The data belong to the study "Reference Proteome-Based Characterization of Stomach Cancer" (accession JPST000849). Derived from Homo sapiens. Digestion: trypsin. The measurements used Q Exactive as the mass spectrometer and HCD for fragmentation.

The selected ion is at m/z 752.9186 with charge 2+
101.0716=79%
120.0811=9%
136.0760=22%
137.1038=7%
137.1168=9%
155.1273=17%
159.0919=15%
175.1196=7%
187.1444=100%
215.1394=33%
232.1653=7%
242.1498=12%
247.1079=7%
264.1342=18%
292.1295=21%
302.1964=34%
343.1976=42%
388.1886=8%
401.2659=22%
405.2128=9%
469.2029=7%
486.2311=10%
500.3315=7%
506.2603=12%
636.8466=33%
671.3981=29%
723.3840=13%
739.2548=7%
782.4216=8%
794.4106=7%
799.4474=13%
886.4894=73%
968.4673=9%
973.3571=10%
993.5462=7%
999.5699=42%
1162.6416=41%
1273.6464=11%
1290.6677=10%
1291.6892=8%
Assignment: TLQYLSQGNVVFK[Label:13C(6)15N(2)] - 99%
Molecular formula: C63[13C]6H109N15[15N]2O20
Calculated monoisotopic mass: 1503.8177 Da
Bonds covered: 10 of 12
Protein: Small ribosomal subunit protein mS25 (MRPS25, P82663)
Neutral mass: 1503.823 Da
Residues the ladder does not order: T1-L2, G8-N9
Annotated peaks: 155.1273 [y1], 302.1964 [y2], 401.2659 [y3], 500.3315 [y4], 671.3981 [y6], 799.4474 [y7], 886.4894 [y8], 999.5699 [y9], 1162.6416 [y10], 215.1394 [b2], 343.1976 [b3], 506.2603 [b4], 137.1168 [y1-H2O], 782.4216 [y7-NH3], 1273.6464 [y11-NH3], 636.8466 [y11-H2O^2], 187.1444 [a2], 242.1498 [internal LQ], 264.1342 [internal QY-CO], 292.1295 [internal QY], 405.2128 [internal LQY], 101.0716 [Q immonium], 120.0811 [F immonium], 136.0760 [Y immonium]